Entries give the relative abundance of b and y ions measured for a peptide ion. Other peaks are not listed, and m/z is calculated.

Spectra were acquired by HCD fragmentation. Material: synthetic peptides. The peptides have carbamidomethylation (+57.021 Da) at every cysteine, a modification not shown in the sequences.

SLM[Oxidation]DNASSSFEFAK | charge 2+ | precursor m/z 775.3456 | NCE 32
```
902.425,1.00 "y8";
365.218,0.57 "y3";
973.463,0.57 "y9";
1202.532,0.57 "y11";
815.393,0.56 "y7";
147.113,0.38 "y1";
1087.505,0.37 "y10";
218.150,0.35 "y2";
201.123,0.34 "b2";
728.361,0.28 "y6";
494.261,0.26 "y4";
641.329,0.20 "y5";
348.159,0.19 "b3";
1349.568,0.13 "y12";
648.266,0.11 "b6";
463.186,0.11 "b4";
577.229,0.05 "b5";
675.288,0.05 "y12^2+";
1332.541,0.03 "b12"
```

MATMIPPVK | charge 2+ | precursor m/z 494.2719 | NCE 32
```
440.287,1.00 "y4";
785.459,0.24 "y7";
203.085,0.16 "b2";
553.371,0.16 "y5";
304.133,0.12 "b3";
856.496,0.12 "y8";
684.411,0.09 "y6";
343.234,0.08 "y3";
147.113,0.06 "y1";
435.173,0.01 "b4";
246.181,0.01 "y2";
393.233,0.01 "y7^2+";
548.257,0.01 "b5";
342.709,0.01 "y6^2+";
277.189,0.01 "y5^2+";
220.647,0.01 "y4^2+";
645.310,0.01 "b6"
```

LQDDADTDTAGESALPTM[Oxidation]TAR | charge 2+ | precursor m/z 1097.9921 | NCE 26
```
692.340,1.00 "y6";
1149.557,0.29 "y11";
963.493,0.19 "y9";
805.424,0.17 "y7";
1220.594,0.13 "y12";
1321.642,0.11 "y13";
1503.645,0.10 "b15";
876.461,0.09 "y8";
242.150,0.08 "b2";
1436.669,0.08 "y14";
658.268,0.07 "b6";
1537.716,0.07 "y15";
1046.427,0.07 "b10";
1652.743,0.06 "y16";
874.342,0.06 "b8";
1092.535,0.06 "y10";
1232.491,0.05 "b12";
975.390,0.05 "b9";
472.204,0.04 "b4";
543.241,0.04 "b5";
1390.560,0.04 "b14";
759.316,0.04 "b7";
347.204,0.04 "y3";
175.119,0.03 "y1";
357.177,0.03 "b3";
1953.834,0.03 "y19";
1723.780,0.02 "y17";
246.156,0.02 "y2";
595.287,0.02 "y5";
1319.523,0.02 "b13";
1103.449,0.02 "b11";
494.239,0.02 "y4";
1838.807,0.01 "y18";
1041.450,0.01 "y20^2+";
977.421,0.01 "y19^2+";
1600.697,0.01 "b16";
1848.780,0.01 "b18"
```

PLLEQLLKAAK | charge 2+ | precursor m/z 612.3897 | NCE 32
```
211.144,1.00 "b2";
1013.635,0.92 "y9";
900.551,0.60 "y8";
771.509,0.31 "y7";
563.863,0.27 "y10^2+";
507.321,0.27 "y9^2+";
324.228,0.27 "b3";
289.187,0.25 "y3";
417.282,0.25 "y4";
1126.719,0.22 "y10";
643.450,0.20 "y6";
453.271,0.19 "b4";
530.366,0.18 "y5";
694.413,0.18 "b6";
218.150,0.17 "y2";
147.113,0.17 "y1";
581.329,0.13 "b5";
807.497,0.12 "b7";
503.818,0.11 "b9^2+";
1077.667,0.10 "b10";
1006.630,0.08 "b9";
935.592,0.05 "b8";
450.779,0.04 "y8^2+";
539.337,0.04 "b10^2+";
386.258,0.01 "y7^2+";
468.300,0.01 "b8^2+"
```

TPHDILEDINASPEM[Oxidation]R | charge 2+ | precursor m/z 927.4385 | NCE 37
```
451.194,1.00 "b4";
451.197,1.00 "y3";
175.119,0.82 "y1";
467.227,0.71 "y8^2+";
336.167,0.60 "b3";
548.250,0.40 "y4";
820.362,0.39 "y7";
199.108,0.37 "b2";
564.278,0.36 "b5";
322.154,0.36 "y2";
933.446,0.34 "y8";
1177.515,0.27 "y10";
1290.599,0.26 "y11";
706.319,0.25 "y6";
1048.473,0.25 "y9";
635.282,0.20 "y5";
677.362,0.09 "b6"
```

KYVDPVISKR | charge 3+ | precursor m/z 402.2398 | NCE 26
```
503.330,1.00 "y4";
350.229,0.59 "y6^2+";
390.246,0.51 "y3";
506.261,0.48 "b4";
702.382,0.25 "b6";
603.314,0.23 "b5";
538.809,0.17 "y9^2+";
699.451,0.14 "y6";
252.169,0.12 "y4^2+";
175.119,0.11 "y1";
407.743,0.10 "y7^2+";
814.478,0.09 "y7";
602.398,0.08 "y5";
457.277,0.08 "y8^2+";
815.466,0.04 "b7";
303.214,0.04 "y2";
408.237,0.04 "b7^2+";
302.160,0.03 "b5^2+";
195.627,0.02 "y3^2+";
292.166,0.01 "b2";
253.634,0.01 "b4^2+"
```

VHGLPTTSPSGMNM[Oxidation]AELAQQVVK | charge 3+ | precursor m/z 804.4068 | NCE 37
```
294.156,1.00 "b3";
237.135,0.74 "b2";
407.240,0.66 "b4";
672.404,0.48 "y6";
147.113,0.38 "y1";
785.488,0.31 "y7";
246.181,0.28 "y2";
914.531,0.26 "y8";
793.420,0.24 "b8";
601.367,0.23 "y5";
473.308,0.22 "y4";
345.250,0.21 "y3";
985.568,0.18 "y9";
1034.526,0.15 "b11";
173.128,0.07 "y3^2+";
706.388,0.07 "b7";
1165.567,0.06 "b12"
```

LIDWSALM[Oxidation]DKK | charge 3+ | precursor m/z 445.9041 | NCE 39
```
275.208,1.00 "y2";
808.423,0.77 "y7";
390.235,0.39 "y3";
537.270,0.35 "y4";
721.391,0.34 "y6";
650.354,0.33 "y5";
147.113,0.30 "y1";
227.175,0.21 "b2";
342.202,0.05 "b3";
1109.530,0.04 "y9";
555.268,0.04 "y9^2+";
404.715,0.03 "y7^2+"
```

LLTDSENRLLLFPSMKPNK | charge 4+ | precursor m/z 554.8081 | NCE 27
```
801.429,1.00 "y7";
664.019,0.97 "y17^3+";
401.218,0.86 "y7^2+";
227.175,0.54 "b2";
1042.553,0.34 "b9";
474.752,0.28 "y8^2+";
929.469,0.23 "b8";
147.113,0.21 "y1";
630.336,0.19 "y16^3+";
521.780,0.17 "b9^2+";
465.238,0.16 "b8^2+";
704.376,0.15 "y6";
948.497,0.14 "y8";
945.001,0.14 "y16^2+";
887.488,0.11 "y15^2+";
358.208,0.11 "y3";
617.344,0.11 "y5";
644.378,0.09 "y11^2+";
328.223,0.09 "b3";
261.156,0.09 "y2";
131.081,0.06 "y2^2+"
```

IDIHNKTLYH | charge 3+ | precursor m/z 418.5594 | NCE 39
```
156.077,1.00 "y1";
319.140,0.20 "y2";
456.738,0.08 "y7^2+";
533.272,0.05 "y4";
775.410,0.04 "y6";
432.224,0.04 "y3";
661.367,0.03 "y5";
229.118,0.03 "b2";
912.469,0.01 "y7";
479.261,0.01 "b4";
822.447,0.01 "b7";
388.208,0.01 "y6^2+"
```

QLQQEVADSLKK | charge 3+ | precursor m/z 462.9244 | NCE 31
```
661.388,1.00 "y6";
590.351,0.46 "y5";
475.324,0.30 "y4";
760.456,0.28 "y7";
627.310,0.19 "b5";
275.208,0.17 "y2";
331.198,0.15 "y6^2+";
498.267,0.11 "b4";
370.208,0.10 "b3";
380.732,0.10 "y7^2+";
147.113,0.10 "y1";
242.150,0.09 "b2";
889.499,0.08 "y8";
295.679,0.06 "y5^2+";
238.166,0.05 "y4^2+";
388.292,0.05 "y3";
445.253,0.05 "y8^2+";
509.282,0.04 "y9^2+";
573.312,0.04 "y10^2+";
726.378,0.03 "b6";
629.854,0.03 "y11^2+";
1017.557,0.02 "y9"
```

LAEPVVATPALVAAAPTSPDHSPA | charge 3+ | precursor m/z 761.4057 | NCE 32
```
908.411,1.00 "y9";
1062.619,0.39 "b11";
185.128,0.38 "b2";
949.535,0.34 "b10";
187.108,0.27 "y2";
454.709,0.27 "y9^2+";
314.171,0.26 "b3";
623.278,0.23 "y6";
781.445,0.20 "b8";
1050.485,0.19 "y11";
979.448,0.19 "y10";
710.310,0.17 "y7";
609.361,0.17 "b6";
1121.522,0.16 "y12";
411.199,0.13 "y4";
680.398,0.10 "b7";
878.498,0.08 "b9";
811.358,0.08 "y8";
1220.591,0.07 "y13";
1501.765,0.06 "y16";
274.140,0.06 "y3";
510.292,0.05 "b5"
```

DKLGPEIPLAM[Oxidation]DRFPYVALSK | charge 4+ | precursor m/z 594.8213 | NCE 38
```
640.330,1.00 "b6";
234.145,0.58 "y2";
147.113,0.45 "y1";
812.432,0.36 "y14^2+";
707.363,0.29 "y12^2+";
753.414,0.27 "b7";
763.905,0.24 "y13^2+";
541.957,0.23 "y14^3+";
418.266,0.21 "y4";
347.229,0.21 "y3";
414.235,0.17 "b4";
244.129,0.12 "b2";
357.213,0.10 "b3";
511.287,0.07 "b5";
671.845,0.07 "y11^2+";
754.417,0.07 "y20^3+";
777.451,0.06 "y7";
517.334,0.04 "y5"
```